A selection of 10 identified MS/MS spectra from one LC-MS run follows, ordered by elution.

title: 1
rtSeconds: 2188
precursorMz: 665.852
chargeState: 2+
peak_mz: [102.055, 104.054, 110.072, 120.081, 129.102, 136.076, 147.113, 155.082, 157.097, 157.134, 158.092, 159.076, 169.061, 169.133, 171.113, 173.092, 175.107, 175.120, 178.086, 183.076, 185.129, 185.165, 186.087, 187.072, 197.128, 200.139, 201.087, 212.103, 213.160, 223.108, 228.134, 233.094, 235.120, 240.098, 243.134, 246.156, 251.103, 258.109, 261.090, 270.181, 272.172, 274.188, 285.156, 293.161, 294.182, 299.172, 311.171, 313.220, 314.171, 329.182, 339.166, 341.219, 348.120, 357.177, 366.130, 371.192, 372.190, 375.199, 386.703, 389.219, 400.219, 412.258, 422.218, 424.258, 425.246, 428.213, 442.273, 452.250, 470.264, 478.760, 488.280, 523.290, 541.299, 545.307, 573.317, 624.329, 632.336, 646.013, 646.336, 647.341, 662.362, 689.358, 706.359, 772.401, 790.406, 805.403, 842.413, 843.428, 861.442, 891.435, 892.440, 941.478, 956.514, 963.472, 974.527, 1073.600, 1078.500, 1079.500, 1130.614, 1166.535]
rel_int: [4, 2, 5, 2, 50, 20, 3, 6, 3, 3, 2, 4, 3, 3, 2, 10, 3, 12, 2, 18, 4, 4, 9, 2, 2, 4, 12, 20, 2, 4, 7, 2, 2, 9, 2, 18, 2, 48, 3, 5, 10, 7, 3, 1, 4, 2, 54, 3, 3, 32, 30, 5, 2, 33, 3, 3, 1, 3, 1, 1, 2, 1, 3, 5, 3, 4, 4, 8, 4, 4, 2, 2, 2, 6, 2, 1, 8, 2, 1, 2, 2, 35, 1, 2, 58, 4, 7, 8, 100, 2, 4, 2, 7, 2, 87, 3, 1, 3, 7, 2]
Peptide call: EAGVIATGSGLEAR (confident)
Theoretical neutral mass: 1329.6888 Da
Backbone bonds with an ion: 12 of 13
Fragment ions: 102.055 is a1, 129.102 is internal GV-CO, 157.097 is internal GV, 157.134 is internal IA-CO, 158.092 is y1-NH3, 159.076 is internal TG, 171.113 is internal GL, 173.092 is a2, 175.120 is y1, 183.076 is b2-H2O, 185.129 is internal IA, 185.165 is internal VI-CO, 201.087 is b2, 213.160 is internal VI, 228.134 is internal AGV, 240.098 is b3-H2O, 243.134 is internal LE, 246.156 is y2, 258.109 is b3, 270.181 is internal GVI, 314.171 is internal LEA, 329.182 is a4, 339.166 is b4-H2O, 341.219 is internal AGVI, 357.177 is b4, 371.192 is internal GLEA, 375.199 is y3, 386.703 is y8-H2O++, 422.218 is y9-H2O++, 452.250 is b5-H2O, 470.264 is b5, 478.760 is y10-H2O++, 488.280 is y4, 523.290 is b6-H2O, 541.299 is b6, 545.307 is y5, 632.336 is y6, 689.358 is y7, 772.401 is y8-H2O, 790.406 is y8, 843.428 is b10, 861.442 is y9, 956.514 is b11, 974.527 is y10, 1073.600 is y11, 1130.614 is y12

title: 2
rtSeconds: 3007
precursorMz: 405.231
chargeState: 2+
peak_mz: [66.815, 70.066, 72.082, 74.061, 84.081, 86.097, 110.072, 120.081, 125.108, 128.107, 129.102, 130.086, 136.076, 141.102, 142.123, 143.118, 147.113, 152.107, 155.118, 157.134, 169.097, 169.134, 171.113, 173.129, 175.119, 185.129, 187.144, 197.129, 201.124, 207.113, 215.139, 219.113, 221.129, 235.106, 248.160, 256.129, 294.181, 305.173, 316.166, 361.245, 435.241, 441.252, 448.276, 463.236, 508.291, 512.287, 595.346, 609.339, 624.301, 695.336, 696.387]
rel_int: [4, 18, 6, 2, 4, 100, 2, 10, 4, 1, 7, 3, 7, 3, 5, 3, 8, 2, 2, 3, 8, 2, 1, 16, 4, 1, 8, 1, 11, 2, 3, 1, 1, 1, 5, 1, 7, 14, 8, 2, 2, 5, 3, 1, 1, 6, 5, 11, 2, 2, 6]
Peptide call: LSPAFFK (confident)
Theoretical neutral mass: 808.4483 Da
Backbone bonds with an ion: 5 of 6
Fragment ions: 70.066 is immonium P, 84.081 is immonium K-NH3, 86.097 is immonium L/I, 120.081 is immonium F, 129.102 is y1-H2O, 130.086 is y1-NH3, 141.102 is internal PA-CO, 147.113 is y1, 169.097 is internal PA, 173.129 is a2, 201.124 is b2, 219.113 is internal AF, 256.129 is internal SPA, 294.181 is y2, 305.173 is y5++, 316.166 is internal PAF, 441.252 is y3, 463.236 is internal PAFF, 512.287 is y4, 609.339 is y5

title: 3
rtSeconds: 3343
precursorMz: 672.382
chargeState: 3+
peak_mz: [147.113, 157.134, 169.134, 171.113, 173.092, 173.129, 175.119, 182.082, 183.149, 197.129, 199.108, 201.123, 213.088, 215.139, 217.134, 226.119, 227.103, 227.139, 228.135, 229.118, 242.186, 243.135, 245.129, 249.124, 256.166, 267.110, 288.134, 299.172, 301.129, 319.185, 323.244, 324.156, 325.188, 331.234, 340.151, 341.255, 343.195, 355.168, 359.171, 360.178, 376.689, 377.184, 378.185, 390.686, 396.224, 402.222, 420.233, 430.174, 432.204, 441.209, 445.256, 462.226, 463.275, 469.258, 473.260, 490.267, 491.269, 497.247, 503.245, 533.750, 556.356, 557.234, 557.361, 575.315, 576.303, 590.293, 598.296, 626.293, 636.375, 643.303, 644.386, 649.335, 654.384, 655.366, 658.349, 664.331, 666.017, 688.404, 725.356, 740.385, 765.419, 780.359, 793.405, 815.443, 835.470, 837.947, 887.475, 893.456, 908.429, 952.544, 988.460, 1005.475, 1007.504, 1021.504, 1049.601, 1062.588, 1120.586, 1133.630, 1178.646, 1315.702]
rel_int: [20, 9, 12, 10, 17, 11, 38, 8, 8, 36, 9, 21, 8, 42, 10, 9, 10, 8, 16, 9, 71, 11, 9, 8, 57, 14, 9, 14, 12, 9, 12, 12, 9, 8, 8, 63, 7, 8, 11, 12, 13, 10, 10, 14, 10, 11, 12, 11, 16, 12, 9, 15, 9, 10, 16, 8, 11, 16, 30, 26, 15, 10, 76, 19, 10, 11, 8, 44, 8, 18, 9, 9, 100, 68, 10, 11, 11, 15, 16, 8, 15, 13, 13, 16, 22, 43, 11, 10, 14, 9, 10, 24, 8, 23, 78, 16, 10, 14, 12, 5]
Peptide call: LKVPVYHEPGIQPPELAK (confident)
Theoretical neutral mass: 2014.1251 Da
Backbone bonds with an ion: 9 of 17
Fragment ions: 147.113 is y1, 201.123 is y2-NH3, 242.186 is b2, 299.172 is internal GIQ, 319.185 is y6-NH3++, 323.244 is b3-H2O, 324.156 is internal PPE, 331.234 is y3, 341.255 is b3, 396.224 is internal PGIQ, 430.174 is internal YHE, 497.247 is internal PVYH, 626.293 is internal PVYHE, 636.375 is y6-H2O, 654.384 is y6, 658.349 is y12++, 765.419 is y7-NH3, 837.947 is y15++, 887.475 is y16++, 952.544 is y9, 1049.601 is y10, 1178.646 is y11, 1315.702 is y12

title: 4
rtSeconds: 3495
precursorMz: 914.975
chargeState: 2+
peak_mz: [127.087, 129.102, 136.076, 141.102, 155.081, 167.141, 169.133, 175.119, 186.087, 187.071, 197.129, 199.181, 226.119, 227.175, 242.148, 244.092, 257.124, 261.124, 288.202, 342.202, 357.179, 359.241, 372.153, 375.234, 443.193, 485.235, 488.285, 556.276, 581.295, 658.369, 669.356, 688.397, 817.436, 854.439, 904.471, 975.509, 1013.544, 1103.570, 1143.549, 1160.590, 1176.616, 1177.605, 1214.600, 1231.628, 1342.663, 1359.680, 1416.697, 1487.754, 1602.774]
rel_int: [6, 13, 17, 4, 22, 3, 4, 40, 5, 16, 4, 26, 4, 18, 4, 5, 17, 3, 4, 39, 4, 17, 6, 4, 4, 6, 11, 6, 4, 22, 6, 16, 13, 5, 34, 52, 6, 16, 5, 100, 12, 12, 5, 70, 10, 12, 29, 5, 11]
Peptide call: LLDAGQAGQASESLEAIR (confident)
Theoretical neutral mass: 1827.9327 Da
Backbone bonds with an ion: 15 of 17
Fragment ions: 175.119 is y1, 186.087 is internal GQ, 187.071 is internal DA, 199.181 is a2, 227.175 is b2, 244.092 is internal DAG, 257.124 is internal AGQ, 288.202 is y2, 342.202 is b3, 357.179 is internal LDAG, 359.241 is y3, 372.153 is internal DAGQ, 488.285 is y4, 581.295 is b6-NH3, 669.356 is b7, 688.397 is y6, 817.436 is y7, 854.439 is b9, 904.471 is y8, 975.509 is y9, 1103.570 is y10, 1143.549 is y11-NH3, 1160.590 is y11, 1214.600 is y12-NH3, 1231.628 is y12, 1342.663 is y13-NH3, 1359.680 is y13, 1416.697 is y14, 1487.754 is y15, 1602.774 is y16

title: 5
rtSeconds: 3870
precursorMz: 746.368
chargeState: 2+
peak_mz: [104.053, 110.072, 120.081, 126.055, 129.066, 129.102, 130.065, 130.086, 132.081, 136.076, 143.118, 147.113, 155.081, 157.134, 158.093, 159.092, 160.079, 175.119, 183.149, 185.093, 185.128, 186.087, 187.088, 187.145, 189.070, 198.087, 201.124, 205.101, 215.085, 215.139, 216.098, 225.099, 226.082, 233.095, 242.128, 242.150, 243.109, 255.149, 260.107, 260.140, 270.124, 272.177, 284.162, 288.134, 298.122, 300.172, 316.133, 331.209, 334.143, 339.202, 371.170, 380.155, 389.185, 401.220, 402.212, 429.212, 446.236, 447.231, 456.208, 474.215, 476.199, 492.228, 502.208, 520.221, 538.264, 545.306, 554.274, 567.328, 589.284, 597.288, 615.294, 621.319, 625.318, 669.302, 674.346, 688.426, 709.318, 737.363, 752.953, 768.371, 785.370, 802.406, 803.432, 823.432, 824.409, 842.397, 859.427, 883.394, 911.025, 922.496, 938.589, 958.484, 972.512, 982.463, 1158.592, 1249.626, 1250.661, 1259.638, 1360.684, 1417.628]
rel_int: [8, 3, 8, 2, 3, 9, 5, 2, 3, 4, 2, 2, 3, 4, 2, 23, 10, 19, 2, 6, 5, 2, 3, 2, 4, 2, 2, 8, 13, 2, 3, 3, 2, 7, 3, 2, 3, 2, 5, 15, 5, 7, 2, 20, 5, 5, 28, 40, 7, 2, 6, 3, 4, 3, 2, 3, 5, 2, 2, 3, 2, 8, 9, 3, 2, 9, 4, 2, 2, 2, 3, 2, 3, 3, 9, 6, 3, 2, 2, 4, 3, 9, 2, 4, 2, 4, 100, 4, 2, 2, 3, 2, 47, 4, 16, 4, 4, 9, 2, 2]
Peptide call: MTTWLGQEVDGVR (confident)
Theoretical neutral mass: 1490.7188 Da
Backbone bonds with an ion: 11 of 12
Fragment ions: 104.053 is immonium M, 158.093 is y1-NH3, 159.092 is immonium W, 175.119 is y1, 186.087 is internal GQ, 205.101 is a2, 215.085 is b2-H2O, 233.095 is b2, 260.140 is internal TW-CO, 270.124 is internal TW-H2O, 272.177 is internal WL-CO, 288.134 is internal TW, 300.172 is internal WL, 316.133 is b3-H2O, 331.209 is y3, 334.143 is b3, 371.170 is internal TTW-H2O, 389.185 is internal TTW, 401.220 is internal TWL, 429.212 is y4-NH3, 446.236 is y4, 492.228 is a4, 502.208 is b4-H2O, 520.221 is b4, 545.306 is y5, 615.294 is b5-H2O, 621.319 is y11-H2O++, 674.346 is y6, 737.363 is parent-H2O++, 802.406 is y7, 842.397 is y8-NH3, 859.427 is y8, 972.512 is y9, 1158.592 is y10, 1259.638 is y11, 1360.684 is y12

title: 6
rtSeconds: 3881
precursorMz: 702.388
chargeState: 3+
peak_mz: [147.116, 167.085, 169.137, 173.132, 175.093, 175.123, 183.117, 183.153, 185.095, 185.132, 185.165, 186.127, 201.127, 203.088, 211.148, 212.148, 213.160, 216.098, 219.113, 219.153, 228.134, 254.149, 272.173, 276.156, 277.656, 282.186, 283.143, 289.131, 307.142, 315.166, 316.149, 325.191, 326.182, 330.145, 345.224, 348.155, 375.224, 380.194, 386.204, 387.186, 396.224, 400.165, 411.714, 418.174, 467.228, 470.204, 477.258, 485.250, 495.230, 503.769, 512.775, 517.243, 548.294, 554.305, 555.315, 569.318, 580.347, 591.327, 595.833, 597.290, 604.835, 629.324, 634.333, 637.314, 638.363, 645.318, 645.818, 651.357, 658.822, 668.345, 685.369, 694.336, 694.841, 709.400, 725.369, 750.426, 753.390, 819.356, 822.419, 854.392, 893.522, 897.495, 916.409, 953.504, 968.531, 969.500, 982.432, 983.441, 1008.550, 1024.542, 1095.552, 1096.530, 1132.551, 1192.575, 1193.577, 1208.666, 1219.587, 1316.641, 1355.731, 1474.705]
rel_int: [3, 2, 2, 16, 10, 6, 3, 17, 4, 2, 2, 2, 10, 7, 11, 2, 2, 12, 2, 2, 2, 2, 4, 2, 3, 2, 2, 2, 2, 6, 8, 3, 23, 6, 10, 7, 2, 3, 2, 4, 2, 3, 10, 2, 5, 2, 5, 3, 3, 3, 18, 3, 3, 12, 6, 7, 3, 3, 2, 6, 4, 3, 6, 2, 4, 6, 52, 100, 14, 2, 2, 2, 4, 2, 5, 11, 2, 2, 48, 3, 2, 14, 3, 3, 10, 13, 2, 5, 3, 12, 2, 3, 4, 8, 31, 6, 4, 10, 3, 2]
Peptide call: SLDAGGKPVQALAFVPPANPR (confident)
Theoretical neutral mass: 2104.1429 Da
Backbone bonds with an ion: 11 of 20
Fragment ions: 185.095 is y3-NH3++, 219.113 is internal AF, 228.134 is internal VQ, 272.173 is y2, 277.656 is y5++, 315.166 is b7++, 316.149 is b3, 326.182 is y6++, 380.194 is internal PPAN, 387.186 is b4, 396.224 is internal PVQA, 477.258 is b10++, 503.769 is b11-H2O++, 512.775 is b11++, 554.305 is y5, 569.318 is b12++, 580.347 is internal PVQALA, 595.833 is b13-H2O++, 604.835 is b13++, 629.324 is b7, 634.333 is y6-NH3, 651.357 is y6, 750.426 is y7, 897.495 is y8, 953.504 is b10, 968.531 is y9, 1024.542 is b11, 1208.666 is b13, 1355.731 is b14
Looks chimeric with: AMSQVLSAPSYFPGGHEGLR (3+, m/z 702.01): 345.224 is y3, 418.174 is b4, 517.243 is b5, 668.345 is y6, 725.369 is y7, 822.419 is y8, 1132.551 is y10, 1219.587 is y11, 1316.641 is y12, 1474.705 is y14

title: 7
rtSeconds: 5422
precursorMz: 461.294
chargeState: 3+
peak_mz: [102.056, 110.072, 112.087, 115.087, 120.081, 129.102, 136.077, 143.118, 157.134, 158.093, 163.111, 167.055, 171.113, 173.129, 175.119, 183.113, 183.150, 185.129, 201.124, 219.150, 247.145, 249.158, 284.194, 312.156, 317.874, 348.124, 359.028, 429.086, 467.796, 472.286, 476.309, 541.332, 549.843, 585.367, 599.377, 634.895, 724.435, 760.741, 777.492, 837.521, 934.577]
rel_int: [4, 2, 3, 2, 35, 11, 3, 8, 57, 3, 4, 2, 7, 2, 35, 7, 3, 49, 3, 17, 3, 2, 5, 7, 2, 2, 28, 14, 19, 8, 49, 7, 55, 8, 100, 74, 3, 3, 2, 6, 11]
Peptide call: LAVFPIRLPSLR (confident)
Theoretical neutral mass: 1380.8605 Da
Backbone bonds with an ion: 7 of 11
Fragment ions: 112.087 is immonium R-NH3, 120.081 is immonium F, 143.118 is internal AV-CO, 157.134 is a2, 158.093 is y1-NH3, 171.113 is internal AV, 173.129 is internal SL-CO, 175.119 is y1, 183.113 is internal SL-H2O, 185.129 is b2, 201.124 is internal SL, 219.150 is internal VF-CO, 247.145 is internal VF, 284.194 is b3, 467.796 is y8-NH3++, 472.286 is y4, 476.309 is y8++, 541.332 is y9-NH3++, 549.843 is y9++, 585.367 is y5, 599.377 is y10++, 634.895 is y11++, 837.521 is y7-NH3, 934.577 is y8-NH3

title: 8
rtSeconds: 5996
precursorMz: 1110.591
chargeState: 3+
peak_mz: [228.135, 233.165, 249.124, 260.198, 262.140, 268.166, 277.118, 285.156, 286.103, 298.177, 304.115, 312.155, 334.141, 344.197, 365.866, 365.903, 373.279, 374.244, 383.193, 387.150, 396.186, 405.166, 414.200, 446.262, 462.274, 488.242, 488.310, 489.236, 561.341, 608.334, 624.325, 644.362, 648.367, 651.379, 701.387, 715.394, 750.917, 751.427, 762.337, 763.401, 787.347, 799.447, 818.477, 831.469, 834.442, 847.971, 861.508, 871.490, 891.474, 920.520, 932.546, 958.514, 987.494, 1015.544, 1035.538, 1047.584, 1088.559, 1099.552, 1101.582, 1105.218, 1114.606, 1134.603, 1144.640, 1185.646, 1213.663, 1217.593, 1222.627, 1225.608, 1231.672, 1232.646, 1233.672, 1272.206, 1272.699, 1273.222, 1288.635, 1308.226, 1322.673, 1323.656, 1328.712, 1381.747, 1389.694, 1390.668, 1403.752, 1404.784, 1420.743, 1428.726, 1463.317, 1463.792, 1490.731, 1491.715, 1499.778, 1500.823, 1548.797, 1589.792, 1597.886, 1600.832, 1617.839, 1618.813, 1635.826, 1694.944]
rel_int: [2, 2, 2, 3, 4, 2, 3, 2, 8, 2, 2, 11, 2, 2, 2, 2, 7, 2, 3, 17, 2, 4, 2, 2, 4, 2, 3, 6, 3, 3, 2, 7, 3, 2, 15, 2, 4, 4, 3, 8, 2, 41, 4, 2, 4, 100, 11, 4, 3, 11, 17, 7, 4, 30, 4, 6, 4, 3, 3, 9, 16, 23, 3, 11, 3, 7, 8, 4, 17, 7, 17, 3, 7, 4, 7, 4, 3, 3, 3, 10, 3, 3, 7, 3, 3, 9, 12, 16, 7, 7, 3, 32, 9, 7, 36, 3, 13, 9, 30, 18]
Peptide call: TDSTPVDAPKPLPTQSPPPGLVSDAPLYDLLK (confident)
Theoretical neutral mass: 3328.7442 Da
Backbone bonds with an ion: 19 of 31
Fragment ions: 260.198 is y2, 268.166 is internal PGL, 286.103 is b3-H2O, 298.177 is internal TPV, 304.115 is b3, 312.155 is internal PVD, 373.279 is y3, 383.193 is internal PVDA, 387.150 is b4-H2O, 405.166 is b4, 414.200 is internal PTQS, 462.274 is internal PPPGL, 488.310 is y4, 489.236 is internal PLYD, 561.341 is internal PPPGLV, 608.334 is y11-H2O++, 651.379 is y5, 750.917 is y14++, 787.347 is b8, 799.447 is y15++, 847.971 is y16++, 861.508 is y7, 891.474 is y17++, 932.546 is y8, 1047.584 is y9, 1134.603 is y10, 1222.627 is b12, 1233.672 is y11, 1272.206 is y24++, 1272.699 is y24++ M+1, 1403.752 is y13, 1420.743 is b14, 1463.317 is y28++, 1500.823 is y14, 1548.797 is b15, 1597.886 is y15, 1617.839 is b16-H2O, 1618.813 is b16-NH3, 1635.826 is b16, 1694.944 is y16

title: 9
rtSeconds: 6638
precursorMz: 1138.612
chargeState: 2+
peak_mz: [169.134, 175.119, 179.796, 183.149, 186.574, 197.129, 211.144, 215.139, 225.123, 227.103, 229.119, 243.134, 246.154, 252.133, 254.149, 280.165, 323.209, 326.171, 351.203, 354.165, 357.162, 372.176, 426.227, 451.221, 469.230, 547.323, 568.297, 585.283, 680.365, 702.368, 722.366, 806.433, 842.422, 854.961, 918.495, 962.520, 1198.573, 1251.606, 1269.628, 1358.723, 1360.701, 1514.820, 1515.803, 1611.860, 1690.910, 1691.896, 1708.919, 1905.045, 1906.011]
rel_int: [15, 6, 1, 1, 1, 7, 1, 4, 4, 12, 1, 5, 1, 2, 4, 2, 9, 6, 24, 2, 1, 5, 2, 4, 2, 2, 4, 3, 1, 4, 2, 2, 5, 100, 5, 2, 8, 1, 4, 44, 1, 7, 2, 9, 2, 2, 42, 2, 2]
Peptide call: ELEPVPPGVPGELFIGGWGVAR (confident)
Theoretical neutral mass: 2275.2001 Da
Backbone bonds with an ion: 11 of 21
Fragment ions: 169.134 is internal PV-CO, 175.119 is y1, 197.129 is internal PV, 215.139 is a2, 225.123 is b2-H2O, 227.103 is internal EP, 243.134 is b2, 246.154 is y2, 252.133 is internal PPG, 254.149 is internal PGV, 326.171 is internal EPV, 351.203 is internal VPPG, 354.165 is b3-H2O, 372.176 is b3, 451.221 is b4-H2O, 469.230 is b4, 547.323 is internal PVPPGV, 568.297 is b5, 702.368 is y7, 806.433 is y16++, 854.961 is y17++, 918.495 is b9, 962.520 is y9, 1358.723 is y13, 1514.820 is y15, 1611.860 is y16, 1690.910 is y17-H2O, 1691.896 is y17-NH3, 1708.919 is y17, 1905.045 is y19

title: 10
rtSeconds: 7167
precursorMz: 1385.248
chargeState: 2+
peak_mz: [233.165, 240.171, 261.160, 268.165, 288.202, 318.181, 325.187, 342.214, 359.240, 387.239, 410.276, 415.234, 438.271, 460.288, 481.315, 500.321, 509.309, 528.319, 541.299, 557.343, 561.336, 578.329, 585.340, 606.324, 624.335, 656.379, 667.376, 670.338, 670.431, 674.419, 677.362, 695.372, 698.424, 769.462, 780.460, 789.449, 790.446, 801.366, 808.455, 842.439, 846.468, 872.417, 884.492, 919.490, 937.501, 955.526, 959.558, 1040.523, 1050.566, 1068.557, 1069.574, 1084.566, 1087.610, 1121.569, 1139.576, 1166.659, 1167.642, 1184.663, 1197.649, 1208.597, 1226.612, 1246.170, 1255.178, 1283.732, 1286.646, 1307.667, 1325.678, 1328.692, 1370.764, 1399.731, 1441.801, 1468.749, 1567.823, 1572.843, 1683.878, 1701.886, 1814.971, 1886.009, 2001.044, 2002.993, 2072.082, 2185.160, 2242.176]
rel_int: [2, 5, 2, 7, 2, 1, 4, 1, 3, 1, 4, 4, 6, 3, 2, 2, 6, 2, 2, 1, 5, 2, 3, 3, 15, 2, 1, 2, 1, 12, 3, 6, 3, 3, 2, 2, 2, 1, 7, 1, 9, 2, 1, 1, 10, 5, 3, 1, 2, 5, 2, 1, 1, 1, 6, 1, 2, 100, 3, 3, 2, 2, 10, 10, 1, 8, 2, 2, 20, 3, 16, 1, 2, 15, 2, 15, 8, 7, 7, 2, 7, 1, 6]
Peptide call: FLPGIGLADALEMASVPQLGDITTAIR (confident)
Theoretical neutral mass: 2768.4783 Da
Backbone bonds with an ion: 23 of 26
Fragment ions: 233.165 is a2, 261.160 is b2, 268.165 is internal LPG, 288.202 is y2, 325.187 is internal VPQ, 342.214 is y3-NH3, 359.240 is y3, 387.239 is a4, 415.234 is b4, 438.271 is internal VPQL, 460.288 is y4, 500.321 is a5, 509.309 is internal PGIGLA, 528.319 is b5, 557.343 is a6, 561.336 is y5, 585.340 is b6, 624.335 is internal PQLGDI, 670.431 is a7, 674.419 is y6, 698.424 is b7, 769.462 is b8, 789.449 is y7, 842.439 is y16-H2O++, 846.468 is y8, 884.492 is b9, 955.526 is b10, 959.558 is y9, 1084.566 is y21-NH3++, 1087.610 is y10, 1166.659 is y11-H2O, 1167.642 is y11-NH3, 1184.663 is y11, 1197.649 is b12, 1246.170 is y25-H2O++, 1255.178 is y25++, 1283.732 is y12, 1328.692 is b13, 1370.764 is y13, 1399.731 is b14, 1441.801 is y14, 1468.749 is b15-H2O, 1567.823 is b16-H2O, 1572.843 is y15, 1683.878 is y16-H2O, 1701.886 is y16, 1814.971 is y17, 1886.009 is y18, 2001.044 is y19, 2072.082 is y20, 2185.160 is y21, 2242.176 is y22

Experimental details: The biological source of the sample is Myxococcus xanthus DK 1622. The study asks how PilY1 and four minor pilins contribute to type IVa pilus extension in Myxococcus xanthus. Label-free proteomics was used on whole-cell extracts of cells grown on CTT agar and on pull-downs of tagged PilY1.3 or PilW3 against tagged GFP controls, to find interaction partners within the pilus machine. Conditions of this sample: strain: DK1622 derivative. The protease here was trypsin. Run on Q Exactive.